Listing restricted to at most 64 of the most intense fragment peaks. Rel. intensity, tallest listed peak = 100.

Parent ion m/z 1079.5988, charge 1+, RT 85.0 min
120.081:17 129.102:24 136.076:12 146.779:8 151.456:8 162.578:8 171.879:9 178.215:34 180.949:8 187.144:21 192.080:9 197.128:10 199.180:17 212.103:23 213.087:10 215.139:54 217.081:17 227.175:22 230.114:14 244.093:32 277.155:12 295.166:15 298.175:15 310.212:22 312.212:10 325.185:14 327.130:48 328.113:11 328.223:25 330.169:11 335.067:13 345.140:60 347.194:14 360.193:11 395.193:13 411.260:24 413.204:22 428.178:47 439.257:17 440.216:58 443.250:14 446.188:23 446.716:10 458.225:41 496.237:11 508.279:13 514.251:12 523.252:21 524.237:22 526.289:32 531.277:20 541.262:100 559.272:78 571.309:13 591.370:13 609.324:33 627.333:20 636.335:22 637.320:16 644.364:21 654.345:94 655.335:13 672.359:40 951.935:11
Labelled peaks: {"136.08": "imm(Y)", "187.14": "a2", "215.14": "b2", "277.16": "y2-H2O", "295.17": "y2", "310.21": "internal TLI-H2O", "327.13": "internal TDQ-H2O", "328.22": "internal TLI", "330.17": "b3", "345.14": "internal TDQ", "440.22": "b4-H2O", "446.19": "internal TDQT", "458.23": "b4", "531.28": "a5", "541.26": "b5-H2O", "559.27": "b5", "644.36": "a6", "654.35": "b6-H2O", "655.34": "b6-NH3", "672.36": "b6"}
Best candidate: LTDQTLIYL, 99%
Formula: C50H82N10O16 | Mass error: +0.5 ppm | Intensity explained: 51% | Backbone bonds with an ion: 6 of 8 | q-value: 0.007 | Neutral mass: 1078.592 Da

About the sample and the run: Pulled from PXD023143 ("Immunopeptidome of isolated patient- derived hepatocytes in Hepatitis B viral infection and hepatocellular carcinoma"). Sample from Homo sapiens. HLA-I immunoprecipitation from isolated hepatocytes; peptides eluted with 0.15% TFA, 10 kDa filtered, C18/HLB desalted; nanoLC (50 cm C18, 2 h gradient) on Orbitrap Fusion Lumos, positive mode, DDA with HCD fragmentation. Sample details: extract: HLA-I bound peptides (immunoprecipitation). Note that the peptides were measured with no protease digestion. Fragmentation by HCD; spectra measured on Orbitrap Fusion Lumos.